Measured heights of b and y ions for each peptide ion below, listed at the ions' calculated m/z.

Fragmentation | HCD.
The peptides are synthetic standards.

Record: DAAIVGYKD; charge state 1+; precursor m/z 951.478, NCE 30
187.071 15 b2
258.108 100 b3
262.140 35 y2
371.193 53 b4
425.203 17 y3
470.261 12 b5
482.225 58 y4
527.282 24 b6
581.293 50 y5
690.346 7 b7
694.377 10 y6
765.414 7 y7
836.451 7 y8

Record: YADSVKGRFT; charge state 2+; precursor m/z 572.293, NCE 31
120.066 15 y1
235.108 36 b2
350.135 30 b3
354.214 9 y6(2+)
397.730 24 y7(2+)
437.167 15 b4
439.230 12 b8(2+)
455.243 70 y8(2+)
480.257 67 y4
490.762 70 y9(2+)
608.352 100 y5
707.420 33 y6
794.452 55 y7
909.479 91 y8
980.516 24 y9

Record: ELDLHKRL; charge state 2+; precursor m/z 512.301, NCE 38
132.102 6 y1
243.134 6 b2
277.182 62 y4(2+)
288.203 28 y2
333.724 23 y5(2+)
358.161 10 b3
391.238 23 y6(2+)
416.298 64 y3
446.754 37 b7(2+)
447.780 10 y7(2+)
553.357 100 y4
666.441 49 y5
781.468 86 y6
894.552 5 y7

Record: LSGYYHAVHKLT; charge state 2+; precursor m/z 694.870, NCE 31
120.066 9 y1
201.123 14 b2
233.150 12 y2
258.145 7 b3
361.245 23 y3
484.769 6 y8(2+)
498.303 15 y4
566.301 7 y9(2+)
578.799 100 b10(2+)
594.812 15 y10(2+)
635.341 69 b11(2+)
638.328 26 y11(2+)
668.409 18 y6
721.330 16 b6
792.367 15 b7
805.468 14 y7
891.436 22 b8
968.531 12 y8
1028.495 17 b9
1156.590 18 b10
1275.648 7 y11

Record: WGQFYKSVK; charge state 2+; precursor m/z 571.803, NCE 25
147.113 92 y1
244.108 41 b2
246.181 16 y2
333.213 54 y3
372.167 64 b3
449.216 3 b7(2+)
450.253 70 y7(2+)
461.308 23 y4
478.764 85 y8(2+)
498.751 2 b8(2+)
519.235 15 b4
624.372 55 y5
682.298 11 b5
771.440 93 y6
810.393 10 b6
897.425 9 b7
899.499 46 y7
956.520 100 y8
996.494 37 b8

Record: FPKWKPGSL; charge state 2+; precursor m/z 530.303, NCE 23
132.102 3 y1
219.134 2 y2
245.128 15 b2
373.208 22 y4
408.242 98 y7(2+)
421.240 1 b7(2+)
456.769 100 y8(2+)
464.756 11 b8(2+)
501.303 7 y5
559.303 4 b4
687.398 38 b5
815.477 33 y7
912.530 7 y8

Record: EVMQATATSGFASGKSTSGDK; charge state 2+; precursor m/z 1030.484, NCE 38
147.113 13 y1
229.118 100 b2
319.161 13 y3
360.159 19 b3
406.193 43 y4
488.217 12 b4
507.241 40 y5
559.254 11 b5
594.273 81 y6
722.368 37 y7
779.389 63 y8
866.421 100 y9
937.458 72 y10
1084.527 31 y11
1141.548 67 y12
1228.580 64 y13
1329.628 53 y14
1400.665 12 y15
1501.713 17 y16
1572.750 11 y17

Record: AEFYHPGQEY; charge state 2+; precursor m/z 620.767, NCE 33
182.081 67 y1
201.087 80 b2
348.155 15 b3
365.661 2 y6(2+)
439.182 4 y3
496.204 2 y4
511.219 2 b4
530.230 1 b9(2+)
593.257 100 y5
648.278 26 b5
730.315 31 y6
745.330 1 b6
802.352 3 b7
893.379 12 y7
930.410 13 b8
1040.447 33 y8
1059.453 11 b9
1169.490 3 y9

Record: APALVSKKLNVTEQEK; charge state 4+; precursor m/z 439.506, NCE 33
147.113 100 y1
169.097 44 b2
240.134 21 b3
276.155 11 y2
353.218 6 b4
404.214 10 y3
505.963 5 y13(3+)
529.642 4 y14(3+)
533.257 19 y4
544.801 5 y9(2+)
561.993 12 y15(3+)
608.848 13 y10(2+)
634.304 28 y5
652.364 21 y11(2+)
701.899 17 y12(2+)
793.959 10 y14(2+)
847.416 9 y7
960.500 9 y8
1088.595 5 y9

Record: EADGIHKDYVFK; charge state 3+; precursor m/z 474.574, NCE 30
147.113 41 y1
201.087 2 b2
294.181 54 y2
393.250 14 y3
400.221 13 y6(2+)
468.751 100 y7(2+)
525.293 10 y8(2+)
553.803 91 y9(2+)
556.313 19 y4
611.317 88 y10(2+)
638.304 3 b11(2+)
646.835 22 y11(2+)
671.340 28 y5
799.435 30 y6
936.494 15 y7

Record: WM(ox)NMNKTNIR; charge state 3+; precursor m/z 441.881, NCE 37
175.119 55 y1
288.203 16 y2
316.198 3 y5(2+)
334.122 7 b2
373.219 6 y6(2+)
402.246 45 y3
438.740 4 y7(2+)
448.165 4 b3
495.761 4 y8(2+)
503.294 100 y4
569.279 1 y9(2+)
631.389 29 y5
745.432 36 y6
876.472 13 y7
990.515 4 y8